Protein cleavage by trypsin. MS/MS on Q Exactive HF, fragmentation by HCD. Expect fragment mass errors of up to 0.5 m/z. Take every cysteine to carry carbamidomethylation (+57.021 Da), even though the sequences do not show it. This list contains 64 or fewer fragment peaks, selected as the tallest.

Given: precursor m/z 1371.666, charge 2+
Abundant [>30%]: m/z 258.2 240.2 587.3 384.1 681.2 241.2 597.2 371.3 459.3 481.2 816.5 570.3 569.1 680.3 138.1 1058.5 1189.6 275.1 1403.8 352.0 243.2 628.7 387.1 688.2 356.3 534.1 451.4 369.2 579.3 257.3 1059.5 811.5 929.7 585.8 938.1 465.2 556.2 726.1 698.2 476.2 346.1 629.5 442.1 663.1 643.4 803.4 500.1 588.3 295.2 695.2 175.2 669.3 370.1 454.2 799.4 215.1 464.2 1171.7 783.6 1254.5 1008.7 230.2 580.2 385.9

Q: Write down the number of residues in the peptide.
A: Peptide length = 24 residues.

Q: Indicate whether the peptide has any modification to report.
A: No, none to report.

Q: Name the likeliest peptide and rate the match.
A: LEQEENPGNDNVTIMELQTQLAQK
Est. probability: 99%

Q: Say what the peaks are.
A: 275.1: y2; 346.1: y3; 459.3: y4; 587.3: y5; 816.5: y7; 929.7: y8; 1058.5: y9; 1189.6: y10; 1403.8: y12; 243.2: b2; 371.3: b3; 215.1: a2; 588.3: y5 13C; 1059.5: y9 13C

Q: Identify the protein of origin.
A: Golgin subfamily A member 4 (GOLGA4, Q13439), residues 2092 to 2115.

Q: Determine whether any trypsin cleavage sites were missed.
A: Count: 0.

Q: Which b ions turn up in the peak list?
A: b2 and b3.